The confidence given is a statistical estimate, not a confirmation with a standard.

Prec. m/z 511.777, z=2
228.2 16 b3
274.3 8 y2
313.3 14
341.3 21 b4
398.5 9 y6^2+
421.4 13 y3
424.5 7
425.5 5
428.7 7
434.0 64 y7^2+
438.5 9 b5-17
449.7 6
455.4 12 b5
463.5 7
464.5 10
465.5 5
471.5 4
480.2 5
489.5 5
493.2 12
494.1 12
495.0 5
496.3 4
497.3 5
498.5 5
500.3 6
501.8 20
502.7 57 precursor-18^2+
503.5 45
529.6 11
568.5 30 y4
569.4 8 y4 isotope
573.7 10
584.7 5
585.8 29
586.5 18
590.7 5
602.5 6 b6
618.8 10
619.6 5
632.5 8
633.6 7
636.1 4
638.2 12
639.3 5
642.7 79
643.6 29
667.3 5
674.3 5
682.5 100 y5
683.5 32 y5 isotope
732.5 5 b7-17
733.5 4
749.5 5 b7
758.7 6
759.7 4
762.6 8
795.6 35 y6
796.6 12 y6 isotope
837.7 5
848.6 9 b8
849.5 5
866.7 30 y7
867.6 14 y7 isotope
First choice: GVAINFM[Oxidation]VR [0.99]
Modifications: oxidation on M7 | Chemical formula: C45H75N13O12S | Intensity explained: 51% | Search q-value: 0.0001 | Organism: Selaginella moellendorffii | Neutral mass: 1021.539 Da

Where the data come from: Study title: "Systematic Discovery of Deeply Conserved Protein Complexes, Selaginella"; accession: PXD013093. Organism(s): Selaginella moellendorffii. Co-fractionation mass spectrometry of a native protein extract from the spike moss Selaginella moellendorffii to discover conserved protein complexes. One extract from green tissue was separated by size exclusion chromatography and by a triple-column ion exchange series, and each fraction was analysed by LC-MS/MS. Proteins were subjected to digestion with trypsin. Source instrument: Orbitrap Fusion Lumos. Fragments were measured at unit resolution, so match them within 0.5 m/z.